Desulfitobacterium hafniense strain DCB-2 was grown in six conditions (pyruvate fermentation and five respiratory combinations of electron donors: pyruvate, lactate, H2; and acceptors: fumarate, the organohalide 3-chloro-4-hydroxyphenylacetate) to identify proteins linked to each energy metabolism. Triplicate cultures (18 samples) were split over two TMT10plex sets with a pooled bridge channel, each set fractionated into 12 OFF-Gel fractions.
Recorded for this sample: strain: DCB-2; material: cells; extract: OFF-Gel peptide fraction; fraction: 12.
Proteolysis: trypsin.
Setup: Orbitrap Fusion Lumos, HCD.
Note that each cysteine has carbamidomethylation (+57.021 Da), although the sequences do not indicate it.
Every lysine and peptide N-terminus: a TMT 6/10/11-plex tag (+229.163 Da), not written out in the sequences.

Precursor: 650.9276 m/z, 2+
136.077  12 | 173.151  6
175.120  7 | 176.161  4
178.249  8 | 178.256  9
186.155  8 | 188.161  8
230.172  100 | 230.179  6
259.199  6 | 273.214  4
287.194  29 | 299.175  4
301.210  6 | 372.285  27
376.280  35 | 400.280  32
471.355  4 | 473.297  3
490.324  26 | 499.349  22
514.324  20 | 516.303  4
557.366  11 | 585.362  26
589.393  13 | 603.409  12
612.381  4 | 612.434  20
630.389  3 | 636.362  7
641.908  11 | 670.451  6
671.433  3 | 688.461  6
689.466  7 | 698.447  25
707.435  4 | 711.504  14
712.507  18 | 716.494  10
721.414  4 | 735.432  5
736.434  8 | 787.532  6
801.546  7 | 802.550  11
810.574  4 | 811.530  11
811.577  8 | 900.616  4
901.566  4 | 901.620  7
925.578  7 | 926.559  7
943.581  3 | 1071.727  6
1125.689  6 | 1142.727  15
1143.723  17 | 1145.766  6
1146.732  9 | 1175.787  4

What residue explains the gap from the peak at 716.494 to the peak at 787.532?
Gap 71.038: alanine (A), residue mass 71.037.

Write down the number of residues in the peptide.
The peptide has 8 residues.

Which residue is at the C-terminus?
K, that is, lysine.

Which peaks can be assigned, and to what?
y1 +K at 376.28, y2 +N at 490.32, y3 +L at 603.41, y4 +L at 716.49, y5 +A at 787.53, b1 +G at 287.19, b2 +L at 400.28, b3 +N at 514.32, b4 +A at 585.36, b5 +L at 698.45, b6 +L at 811.53, b7 +N at 925.58, y2-17 at 473.30, a1 at 259.20, a2 at 372.29, a4 at 557.37, a5 at 670.45, internal-LNA at 299.18, whole tag at 230.17

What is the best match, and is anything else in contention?
1. GLNALLNK	almost certain
Another precursor seems to contribute: GIVLVVNK, charge 2, m/z 650.45; its peaks: b3 at 499.35, y3 at 589.39, b4 at 612.43, y4 at 688.46, b5 at 711.50, y5 at 801.55, b6 at 810.57, y6 at 900.62